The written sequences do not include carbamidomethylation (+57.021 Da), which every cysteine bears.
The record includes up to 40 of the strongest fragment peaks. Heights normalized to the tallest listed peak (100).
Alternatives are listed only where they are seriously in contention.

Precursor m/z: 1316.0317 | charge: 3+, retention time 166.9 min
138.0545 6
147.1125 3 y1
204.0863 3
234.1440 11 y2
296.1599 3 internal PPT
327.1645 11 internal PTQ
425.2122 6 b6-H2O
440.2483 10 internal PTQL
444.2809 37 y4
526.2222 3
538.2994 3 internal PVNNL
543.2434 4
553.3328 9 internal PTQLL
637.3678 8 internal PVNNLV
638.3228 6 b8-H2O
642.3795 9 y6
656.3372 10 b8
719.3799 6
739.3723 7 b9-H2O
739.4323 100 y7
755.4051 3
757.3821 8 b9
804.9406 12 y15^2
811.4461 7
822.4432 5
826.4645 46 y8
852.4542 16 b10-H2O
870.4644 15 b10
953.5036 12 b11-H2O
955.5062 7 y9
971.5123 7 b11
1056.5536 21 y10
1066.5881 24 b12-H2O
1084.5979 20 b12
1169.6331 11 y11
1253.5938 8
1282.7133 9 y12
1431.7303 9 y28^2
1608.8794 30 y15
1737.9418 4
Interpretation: LTGGGGNVTLTLPVNNLVN(deam)ASDTGAPTQLLTESPPTPLSK (0.50) / LTGGGGNVTLTLPVNNLVNASDTGAPTQLLTESPPTPLSK as its M+1 isotope (0.20) / LTGGGGNVTLTLPVNN(deam)LVNASDTGAPTQLLTESPPTPLSK (0.10) / LTGGGGNVTLTLPVN(deam)NLVNASDTGAPTQLLTESPPTPLSK (0.05)
Species: Homo sapiens
Measured neutral mass: 3945.073 Da

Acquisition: Source species: Homo sapiens. Conditions of this sample: method: strong cation exchange fractionation; extract: strong cation exchange peptide fraction; fraction: SCX fraction 4. Enzyme: trypsin. Precursor fragmentation: HCD.